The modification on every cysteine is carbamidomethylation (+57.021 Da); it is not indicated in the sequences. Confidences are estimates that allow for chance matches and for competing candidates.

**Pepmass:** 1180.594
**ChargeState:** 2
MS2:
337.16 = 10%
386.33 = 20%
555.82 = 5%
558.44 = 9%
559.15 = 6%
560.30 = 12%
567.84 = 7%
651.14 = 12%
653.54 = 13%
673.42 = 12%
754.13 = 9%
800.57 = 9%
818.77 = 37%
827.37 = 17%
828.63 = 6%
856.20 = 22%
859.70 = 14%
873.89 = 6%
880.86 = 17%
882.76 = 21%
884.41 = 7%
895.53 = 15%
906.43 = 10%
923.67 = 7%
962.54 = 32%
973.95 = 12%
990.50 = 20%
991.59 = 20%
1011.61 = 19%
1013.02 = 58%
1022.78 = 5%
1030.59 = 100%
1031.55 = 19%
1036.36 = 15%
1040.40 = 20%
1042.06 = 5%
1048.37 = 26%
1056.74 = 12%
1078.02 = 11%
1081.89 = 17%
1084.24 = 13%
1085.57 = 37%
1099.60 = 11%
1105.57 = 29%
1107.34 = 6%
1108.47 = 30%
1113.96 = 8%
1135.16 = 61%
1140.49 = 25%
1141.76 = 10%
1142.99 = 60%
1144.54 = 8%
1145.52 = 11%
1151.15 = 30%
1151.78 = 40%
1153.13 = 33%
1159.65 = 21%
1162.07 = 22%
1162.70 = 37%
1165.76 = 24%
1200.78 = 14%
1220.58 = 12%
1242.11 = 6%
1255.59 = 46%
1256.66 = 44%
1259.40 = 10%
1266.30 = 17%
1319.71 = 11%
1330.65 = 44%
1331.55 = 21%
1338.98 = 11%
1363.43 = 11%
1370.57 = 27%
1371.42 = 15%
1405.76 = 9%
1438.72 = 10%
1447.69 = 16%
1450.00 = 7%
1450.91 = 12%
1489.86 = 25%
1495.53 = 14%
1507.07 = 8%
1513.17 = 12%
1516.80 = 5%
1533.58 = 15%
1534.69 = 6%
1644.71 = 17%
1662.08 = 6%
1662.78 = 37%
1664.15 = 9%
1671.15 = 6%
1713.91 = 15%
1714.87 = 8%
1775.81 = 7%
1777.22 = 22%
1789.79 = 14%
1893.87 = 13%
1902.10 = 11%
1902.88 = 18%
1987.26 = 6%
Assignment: MVQLLIEYDPQPPYDVGAPSK (confidence 90%)
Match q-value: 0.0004 | Measured neutral mass: 2359.173 Da | Order not shown by the fragments: M1-L5, P10-Q11, P12-Y14, V16-K21
Peak annotations: 558.44 is y6, 673.42 is y7 +D, 1030.59 is y10 +PPY, 1255.59 is y12 +PQ, 1370.57 is y13 +D, 1533.58 is y14 +Y, 1662.78 is y15 +E, 1775.81 is y16 +I, 827.37 is b7, 990.50 is b8 +Y, 1105.57 is b9 +D, 1330.65 is b11 +PQ, 1516.80 is y14-17, 1644.71 is y15-18, 962.54 is a8, 1031.55 is y10 13C, 1256.66 is y12 13C, 1331.55 is b11 13C, 1371.42 is y13 13C, 1534.69 is y14 13C

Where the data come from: Sample: Ceratopteris richardii. Native protein complexes of fern (Ceratopteris richardii) frond extract were separated by size exclusion chromatography to profile co-fractionating proteins. Runs are consecutive fractions of a single separation, with no treatment comparison. Experimental condition: run type: fraction series; material: frond extract; extract: native extract, size exclusion chromatography. The protease used was trypsin. The instrument in this experiment was Orbitrap Fusion. MS2 resolution: low (0.5 m/z tolerance).